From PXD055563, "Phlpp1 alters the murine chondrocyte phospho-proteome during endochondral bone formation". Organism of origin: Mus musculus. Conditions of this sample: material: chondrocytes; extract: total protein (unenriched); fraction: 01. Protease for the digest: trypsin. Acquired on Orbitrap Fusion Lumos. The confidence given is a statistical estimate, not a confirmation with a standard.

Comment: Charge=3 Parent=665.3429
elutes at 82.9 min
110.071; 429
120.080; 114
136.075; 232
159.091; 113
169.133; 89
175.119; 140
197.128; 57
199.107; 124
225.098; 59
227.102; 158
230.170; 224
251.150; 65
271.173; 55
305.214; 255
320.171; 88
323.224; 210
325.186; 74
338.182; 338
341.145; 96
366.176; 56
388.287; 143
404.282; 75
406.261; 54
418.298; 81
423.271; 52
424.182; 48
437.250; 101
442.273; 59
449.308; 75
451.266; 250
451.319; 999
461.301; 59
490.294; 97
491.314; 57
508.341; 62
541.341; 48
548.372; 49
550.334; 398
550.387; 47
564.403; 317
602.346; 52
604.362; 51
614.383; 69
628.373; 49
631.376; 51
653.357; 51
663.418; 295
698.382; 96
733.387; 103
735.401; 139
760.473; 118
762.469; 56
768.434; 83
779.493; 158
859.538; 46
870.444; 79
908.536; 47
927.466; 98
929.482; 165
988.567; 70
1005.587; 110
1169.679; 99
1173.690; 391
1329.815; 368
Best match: [TMTpro]-NAYEESLDHLETLR (prob. 0.90)
Elemental formula: C80[13C]7H137N21[15N]2O30 | Intensity explained: 16% | Bonds covered: 5 of 13 | Source protein: Myosin-8 (Myh8, P13542) | Protein positions: 1489-1502 | Precursor neutral mass: 1993.007 Da
What each peak is: {"imm. H": 110.07, "imm. Y": 136.08, "y1": 175.12, "y2-NH3": 271.17, "cleaved tag": 305.21, "b2": 490.29, "y5": 631.38, "b3": 653.36, "y6": 768.43}